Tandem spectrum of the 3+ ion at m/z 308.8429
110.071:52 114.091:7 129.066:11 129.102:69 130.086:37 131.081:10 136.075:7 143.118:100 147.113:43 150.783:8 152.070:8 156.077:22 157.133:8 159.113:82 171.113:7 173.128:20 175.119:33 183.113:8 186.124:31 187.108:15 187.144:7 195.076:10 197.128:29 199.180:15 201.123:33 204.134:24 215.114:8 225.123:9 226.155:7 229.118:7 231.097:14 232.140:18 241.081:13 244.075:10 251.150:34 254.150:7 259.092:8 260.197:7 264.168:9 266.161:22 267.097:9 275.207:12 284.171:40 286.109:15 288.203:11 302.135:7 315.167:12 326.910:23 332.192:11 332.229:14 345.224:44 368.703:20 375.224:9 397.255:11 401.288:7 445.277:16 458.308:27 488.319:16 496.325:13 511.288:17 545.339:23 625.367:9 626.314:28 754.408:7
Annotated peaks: y_1+ +K (147.113), y_2+ +H (284.171), y_3+ +L (397.255), y_4+ +V (496.325), y_5+ +E (625.367), y_6+ +E (754.408), b_2+ +AV (171.113), y_1-H2O+ (129.102), y_1-NH3+ (130.086), y_2-H2O+ (266.161), y_6-H2O++ (368.703), a_2+ (143.118), imm. H (110.071)
Putative IDs:
- AVEEVLHK - firm, 99%
Elemental formula: C41H69N11O13 | Monoisotopic mass: 923.5076 Da | Precursor mass error: -0.8 ppm | Intensity explained: 34% | Protein match: 4-hydroxy-3-methylbut-2-enyl diphosphate reductase (CHLRE_08g372950v5, A8JEV9) | Residues: 431-438 | Taxon: Chlamydomonas reinhardtii | Neutral mass: 923.507 Da

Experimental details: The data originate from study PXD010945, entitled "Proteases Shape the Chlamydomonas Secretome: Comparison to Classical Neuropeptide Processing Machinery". The sample was prepared from Chlamydomonas reinhardtii. Sample details: material: soluble secretome of mating gametes; extract: SDS-PAGE gel slice, tryptic digest. Protein digestion was performed with trypsin. Data were collected on Orbitrap Fusion.